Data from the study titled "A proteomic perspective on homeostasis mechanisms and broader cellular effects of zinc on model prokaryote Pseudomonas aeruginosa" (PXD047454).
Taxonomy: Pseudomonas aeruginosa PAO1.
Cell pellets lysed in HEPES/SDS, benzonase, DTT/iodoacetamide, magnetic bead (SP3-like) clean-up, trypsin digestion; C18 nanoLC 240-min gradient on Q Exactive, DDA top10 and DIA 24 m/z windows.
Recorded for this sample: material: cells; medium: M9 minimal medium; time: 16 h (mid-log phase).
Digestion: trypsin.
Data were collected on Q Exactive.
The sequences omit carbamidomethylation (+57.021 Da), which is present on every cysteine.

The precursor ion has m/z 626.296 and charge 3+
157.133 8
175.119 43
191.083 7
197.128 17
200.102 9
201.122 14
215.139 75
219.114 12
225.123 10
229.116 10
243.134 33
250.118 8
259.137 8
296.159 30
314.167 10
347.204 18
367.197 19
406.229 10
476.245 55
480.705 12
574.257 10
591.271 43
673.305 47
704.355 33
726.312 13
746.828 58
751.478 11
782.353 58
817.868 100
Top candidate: ELAAFAQFASDLDEATR and a sodium ion in place of a proton (+21.982 Da), position not fixed by the fragments
Est. probability: 0.90
Lower-ranked matches: n/a
From protein: ATP synthase subunit alpha (atpA, Q9HT18) | Residues: 403-419
Peak identities:
mz,ion
817.868,y15(2+)
215.139,a2
782.353,y14(2+)
746.828,y13(2+)
476.245,y4
673.305,y12(2+)
591.271,y5
175.119,y1
243.134,b2
704.355,y6
296.159,b3-H2O
367.197,b4-H2O
347.204,y3
201.122,int LD-CO
219.114,int AF
314.167,b3
225.123,b2-H2O
229.116,int LD
200.102,int AQ
259.137,y2-NH3